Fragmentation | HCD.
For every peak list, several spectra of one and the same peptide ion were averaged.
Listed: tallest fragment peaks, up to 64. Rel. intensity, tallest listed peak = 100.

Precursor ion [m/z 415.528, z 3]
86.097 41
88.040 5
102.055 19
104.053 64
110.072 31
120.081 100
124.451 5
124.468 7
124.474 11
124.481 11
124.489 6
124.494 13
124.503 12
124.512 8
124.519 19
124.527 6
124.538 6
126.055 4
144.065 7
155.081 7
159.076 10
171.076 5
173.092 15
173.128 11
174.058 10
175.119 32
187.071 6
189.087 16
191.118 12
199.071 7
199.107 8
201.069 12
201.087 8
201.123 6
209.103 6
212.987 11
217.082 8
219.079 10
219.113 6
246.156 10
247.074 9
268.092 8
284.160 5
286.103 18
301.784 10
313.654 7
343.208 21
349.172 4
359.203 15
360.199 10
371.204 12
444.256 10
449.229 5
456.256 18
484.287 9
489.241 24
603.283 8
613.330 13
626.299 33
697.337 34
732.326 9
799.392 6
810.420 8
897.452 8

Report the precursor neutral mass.
Subtract 1.00728 from the m/z and multiply the result by 3: 1243.562 Da.

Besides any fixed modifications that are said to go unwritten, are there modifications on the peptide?
No reportable modification.

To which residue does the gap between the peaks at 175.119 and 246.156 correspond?
The spacing comes out at 71.037. That corresponds to alanine (A), residue mass 71.037.

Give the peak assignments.
86.097 [Imm-L/I], 88.040 [Imm-D], 102.055 [Imm-E], 104.053 [Imm-M], 110.072 [Imm-H], 175.119 [y(1)], 219.079 [a(2)], 246.156 [y(2)], 247.074 [b(2)], 313.654 [y(5)^2+], 349.172 [y(6)^2+], 360.199 [y(3)], 449.229 [y(8)^2+], 489.241 [y(4)], 626.299 [y(5)], 697.337 [y(6)], 810.420 [y(7)], 897.452 [y(8)]

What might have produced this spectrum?
MDTSLAHENAR (secure)